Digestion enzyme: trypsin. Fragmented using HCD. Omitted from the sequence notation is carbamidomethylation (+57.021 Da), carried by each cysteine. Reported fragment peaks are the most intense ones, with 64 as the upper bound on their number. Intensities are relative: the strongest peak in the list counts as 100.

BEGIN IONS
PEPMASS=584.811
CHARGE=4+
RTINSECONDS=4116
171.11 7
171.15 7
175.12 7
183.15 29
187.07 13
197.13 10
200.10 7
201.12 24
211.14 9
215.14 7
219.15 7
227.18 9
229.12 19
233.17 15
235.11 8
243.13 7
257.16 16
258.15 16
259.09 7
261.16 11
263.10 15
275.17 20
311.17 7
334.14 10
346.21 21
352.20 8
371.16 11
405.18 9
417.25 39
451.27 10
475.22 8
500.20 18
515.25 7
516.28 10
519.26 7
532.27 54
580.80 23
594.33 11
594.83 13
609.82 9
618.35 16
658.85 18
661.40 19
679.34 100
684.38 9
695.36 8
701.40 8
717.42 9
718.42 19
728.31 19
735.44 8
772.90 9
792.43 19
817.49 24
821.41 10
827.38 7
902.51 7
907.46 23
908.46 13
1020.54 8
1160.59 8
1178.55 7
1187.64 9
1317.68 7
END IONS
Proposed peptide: VGPITLHVPSGEELDIFDAAQK
Match probability: 0.99
Modified residues: none
Elemental formula: C105H166N26O34
Theoretical neutral mass: 2335.2060 Da
Matched intensity: 74%
Bond coverage: 11 of 21
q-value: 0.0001
Order not fixed by the main ion series: V1-H7, P9-E12, Q21-K22
What each peak is:
m/z 183.15: int(PI-28)
m/z 187.07: int(GE)
m/z 197.13: int(VP)
m/z 200.10: int(AQ)
m/z 201.12: int(LD-28)
m/z 211.14: int(PI)
m/z 215.14: int(IT)
m/z 229.12: int(LD)
m/z 233.17: int(IF-28)
m/z 235.11: int(FD-28)
m/z 243.13: int(EL)
m/z 257.16: y2-18
m/z 258.15: y2-17
m/z 259.09: int(EE)
m/z 261.16: int(IF)
m/z 263.10: int(FD)
m/z 275.17: y2
m/z 334.14: int(FDA)
m/z 346.21: y3
m/z 352.20: int(TLH)
m/z 371.16: int(PSGE)
m/z 405.18: int(FDAA)
m/z 417.25: y4
m/z 451.27: int(TLHV)
m/z 500.20: int(PSGEE)
m/z 515.25: y5-17
m/z 532.27: y5
m/z 594.33: b12^2+
m/z 594.83: b12^2+ iso1
m/z 658.85: b13^2+
m/z 661.40: int(PITLHV)
m/z 679.34: y6
m/z 718.42: b7
m/z 772.90: b15^2+
m/z 792.43: y7
m/z 817.49: b8
m/z 907.46: y8
m/z 1020.54: y9
m/z 1187.64: b12